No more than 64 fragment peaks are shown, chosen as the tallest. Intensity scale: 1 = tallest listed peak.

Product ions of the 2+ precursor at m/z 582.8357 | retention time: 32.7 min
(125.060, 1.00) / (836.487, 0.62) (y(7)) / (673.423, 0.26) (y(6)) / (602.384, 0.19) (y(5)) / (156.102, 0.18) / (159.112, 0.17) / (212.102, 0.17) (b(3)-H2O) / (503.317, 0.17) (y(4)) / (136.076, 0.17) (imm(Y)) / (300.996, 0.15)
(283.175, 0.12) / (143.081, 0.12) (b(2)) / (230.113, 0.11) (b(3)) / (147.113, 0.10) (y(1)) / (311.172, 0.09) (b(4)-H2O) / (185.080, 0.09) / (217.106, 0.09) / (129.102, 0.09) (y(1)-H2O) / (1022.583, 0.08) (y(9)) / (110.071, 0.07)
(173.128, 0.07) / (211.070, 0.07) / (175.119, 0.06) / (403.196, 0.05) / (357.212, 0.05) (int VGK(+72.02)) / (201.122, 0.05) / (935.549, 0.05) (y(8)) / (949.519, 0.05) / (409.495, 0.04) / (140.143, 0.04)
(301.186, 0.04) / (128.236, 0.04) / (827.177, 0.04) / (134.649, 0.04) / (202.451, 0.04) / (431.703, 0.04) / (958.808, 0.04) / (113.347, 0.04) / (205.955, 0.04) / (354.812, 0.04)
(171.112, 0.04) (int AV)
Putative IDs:
1) AASVYAVGK(+72.02)VK	90%
Chemical formula: C53H89N13O16; Precursor mass error: +1.6 ppm; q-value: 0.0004; Neutral mass: 1163.657 Da

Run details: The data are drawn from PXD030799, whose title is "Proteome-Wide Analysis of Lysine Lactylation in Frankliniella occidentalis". Sample: Frankliniella sp. BIOUG14947-G11. Sample conditions: material: whole insect; extract: anti-lactyllysine immunoaffinity enrichment. For digestion, trypsin was used. Which instrument and fragmentation? Q Exactive HF and HCD.